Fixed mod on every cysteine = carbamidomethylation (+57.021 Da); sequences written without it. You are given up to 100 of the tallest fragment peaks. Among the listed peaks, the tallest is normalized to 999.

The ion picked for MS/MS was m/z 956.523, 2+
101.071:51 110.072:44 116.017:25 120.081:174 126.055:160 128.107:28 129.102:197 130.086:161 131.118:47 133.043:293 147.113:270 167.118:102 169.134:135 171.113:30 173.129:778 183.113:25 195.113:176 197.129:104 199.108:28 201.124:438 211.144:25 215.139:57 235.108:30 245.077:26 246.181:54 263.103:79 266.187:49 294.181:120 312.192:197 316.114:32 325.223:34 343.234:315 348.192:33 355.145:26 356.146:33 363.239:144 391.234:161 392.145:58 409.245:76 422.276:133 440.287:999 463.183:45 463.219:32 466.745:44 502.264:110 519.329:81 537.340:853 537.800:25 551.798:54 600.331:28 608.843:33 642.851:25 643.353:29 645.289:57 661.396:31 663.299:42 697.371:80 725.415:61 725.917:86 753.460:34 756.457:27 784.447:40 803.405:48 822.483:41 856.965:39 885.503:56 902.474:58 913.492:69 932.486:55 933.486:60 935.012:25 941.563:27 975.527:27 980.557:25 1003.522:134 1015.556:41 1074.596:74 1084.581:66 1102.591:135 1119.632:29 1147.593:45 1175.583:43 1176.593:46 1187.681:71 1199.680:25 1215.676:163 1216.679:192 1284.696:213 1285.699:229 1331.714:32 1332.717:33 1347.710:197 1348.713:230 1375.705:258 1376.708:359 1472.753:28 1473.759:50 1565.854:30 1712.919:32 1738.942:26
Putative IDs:
- TVFDEAIRAVLCPPPVK (prob. 99%)
Formula: C87H142N22O24S | Share of listed intensity explained: 78% | Bonds covered: 13 of 16 | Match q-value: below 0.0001 | Precursor neutral mass: 1911.031 Da | Residues whose order the peaks leave open: T1-V2, E5-A6, I7-R8
Annotation: 120.081 Imm-F; 129.102 y1-H2O; 130.086 y1-NH3; 133.043 Imm-C(cam); 147.113 y1; 167.118 int(PP-CO); 169.134 int(PV-CO); 171.113 int(AV); 173.129 a2; 183.113 b2-H2O; 195.113 int(PP); 197.129 int(PV); 201.124 b2; 235.108 int(FD-CO); 245.077 int(DE); 246.181 y2; 263.103 int(FD); 294.181 int(PPV); 316.114 int(DEA); 325.223 y3-H2O; 343.234 y3; 348.192 b3; 355.145 int(CPP); 391.234 int(PPPV); 392.145 int(FDE); 422.276 y4-H2O; 440.287 y4; 463.183 int(FDEA); 463.219 b4; 466.745 b8++; 502.264 b9++; 537.340 y5; 551.798 b10++; 645.289 b6-H2O; 663.299 b6; 697.371 y6; 725.415 y13++; 725.917 y13++ M+1; 932.486 b8; 933.486 b8 M+1; 975.527 a9; 980.557 y9; 1003.522 b9; 1074.596 a10; 1084.581 b10-H2O; 1102.591 b10; 1119.632 y10-NH3; 1187.681 a11; 1215.676 b11; 1216.679 b11 M+1; 1347.710 a12; 1348.713 a12 M+1; 1375.705 b12; 1376.708 b12 M+1; 1472.753 b13; 1473.759 b13 M+1

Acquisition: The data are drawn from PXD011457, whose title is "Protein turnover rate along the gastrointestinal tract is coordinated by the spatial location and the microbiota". The sample was prepared from Mus musculus. The study measures protein turnover and expression of intestinal epithelial cell proteins in mice by in vivo stable isotope labelling over time. Five intestinal segments are compared, and germ-free mice are compared with conventionally raised mice. Epithelial cells were lysed in boiling SDS buffer, digested with LysC by FASP and fractionated by SAX into pH fractions. Mucus samples were prepared by FASP with guanidinium chloride. Analysis was by nanoLC-MS/MS on a Q Exactive. Sample conditions: fraction: SAX fraction pH 3. Fragmentation was carried out by HCD.